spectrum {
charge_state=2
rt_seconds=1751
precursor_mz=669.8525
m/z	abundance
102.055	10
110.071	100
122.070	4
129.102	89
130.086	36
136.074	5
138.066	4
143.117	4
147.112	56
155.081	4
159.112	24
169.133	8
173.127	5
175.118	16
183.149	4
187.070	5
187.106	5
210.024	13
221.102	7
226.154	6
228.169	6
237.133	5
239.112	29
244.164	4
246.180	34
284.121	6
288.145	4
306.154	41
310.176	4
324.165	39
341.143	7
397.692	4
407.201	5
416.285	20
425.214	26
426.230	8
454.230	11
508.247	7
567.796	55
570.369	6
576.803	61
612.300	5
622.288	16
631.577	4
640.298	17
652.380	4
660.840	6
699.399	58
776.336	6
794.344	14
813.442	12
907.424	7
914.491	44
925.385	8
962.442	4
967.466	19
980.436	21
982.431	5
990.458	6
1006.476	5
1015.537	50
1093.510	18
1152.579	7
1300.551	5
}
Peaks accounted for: y1 +K at 147.112 | y2 +V at 246.180 | y4 +GI at 416.285 | y7 +PGE at 699.399 | y8 +N at 813.442 | y9 +T at 914.491 | y10 +T at 1015.537 | y11 +H at 1152.579 | y11²⁺ at 576.803 | b2 +SV at 187.106 | b3 +H at 324.165 | b4 +T at 425.214 | b6 +TN at 640.298 | b8²⁺ +PG at 397.692 | b10 +EG at 980.436 | b11 +I at 1093.510 | y1-H2O at 129.102 | y1-NH3 at 130.086 | y2-H2O at 228.169 | y11-H2O²⁺ at 567.796 | b3-H2O at 306.154 | b4-H2O at 407.201 | b5-H2O at 508.247 | b6-H2O at 622.288 | a2 at 159.112 | parent-H2O²⁺ at 660.840 | PG internal at 155.081 | GE internal at 187.070 | HT-H2O internal at 221.102 | VH internal at 237.133 | HT internal at 239.112 | PGE internal at 284.121 | PGEG internal at 341.143 | PGEGI internal at 454.230 | immonium E at 102.055 | immonium H at 110.071
Best candidate: SVHTTNPGEGIVK
How sure: firm, 99%
PTMs: none
Chemical formula: C57H95N17O20
Theoretical neutral mass: 1337.6939 Da
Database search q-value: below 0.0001
Neutral mass: 1337.690 Da

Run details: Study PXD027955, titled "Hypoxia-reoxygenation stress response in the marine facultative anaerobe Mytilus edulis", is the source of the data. Organism: Mytilus edulis. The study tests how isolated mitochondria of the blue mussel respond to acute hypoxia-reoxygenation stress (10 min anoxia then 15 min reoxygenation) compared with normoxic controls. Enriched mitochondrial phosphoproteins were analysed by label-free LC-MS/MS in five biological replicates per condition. Experimental condition: material: digestive gland mitochondria; extract: phosphoprotein enrichment; treatment: hypoxia-reoxygenation (10 min anoxia, 15 min reoxygenation). Protease: trypsin. MS used: Q Exactive.